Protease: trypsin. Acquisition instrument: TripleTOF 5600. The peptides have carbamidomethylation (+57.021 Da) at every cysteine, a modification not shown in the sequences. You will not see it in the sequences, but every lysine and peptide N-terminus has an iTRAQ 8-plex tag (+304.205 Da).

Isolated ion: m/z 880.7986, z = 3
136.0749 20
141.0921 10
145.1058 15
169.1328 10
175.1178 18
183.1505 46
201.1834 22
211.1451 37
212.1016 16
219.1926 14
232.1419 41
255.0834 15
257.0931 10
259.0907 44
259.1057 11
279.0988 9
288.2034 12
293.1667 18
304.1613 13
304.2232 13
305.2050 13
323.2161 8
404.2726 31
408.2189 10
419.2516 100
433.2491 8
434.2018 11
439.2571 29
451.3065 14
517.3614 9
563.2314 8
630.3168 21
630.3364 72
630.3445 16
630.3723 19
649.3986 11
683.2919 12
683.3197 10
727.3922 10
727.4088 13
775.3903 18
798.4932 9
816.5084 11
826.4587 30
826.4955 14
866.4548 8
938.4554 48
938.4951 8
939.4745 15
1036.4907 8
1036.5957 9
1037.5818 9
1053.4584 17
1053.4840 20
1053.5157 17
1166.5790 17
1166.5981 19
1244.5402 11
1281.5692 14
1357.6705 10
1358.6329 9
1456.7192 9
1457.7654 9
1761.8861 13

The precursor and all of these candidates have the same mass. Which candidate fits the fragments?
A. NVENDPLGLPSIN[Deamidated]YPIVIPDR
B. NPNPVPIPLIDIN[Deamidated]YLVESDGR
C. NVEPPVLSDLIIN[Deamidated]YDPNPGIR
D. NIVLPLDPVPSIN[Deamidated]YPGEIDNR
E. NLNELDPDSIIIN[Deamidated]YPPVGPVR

B
Count the b and y ions that match: 2 for A, 13 for B, 3 for C, 2 for D and 2 for E.

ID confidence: 0.99
Peak assignments: 136.0749 -> Y immonium; 175.1178 -> y1; 232.1419 -> y2; 408.2189 -> int PNPV; 419.2516 -> b1; 434.2018 -> y4; 563.2314 -> y5; 630.3445 -> b3; 727.4088 -> b4; 775.3903 -> y7; 826.4587 -> b5; 938.4554 -> y8; 1036.5957 -> b7; 1053.4840 -> y9; 1166.5790 -> y10; 1281.5692 -> y11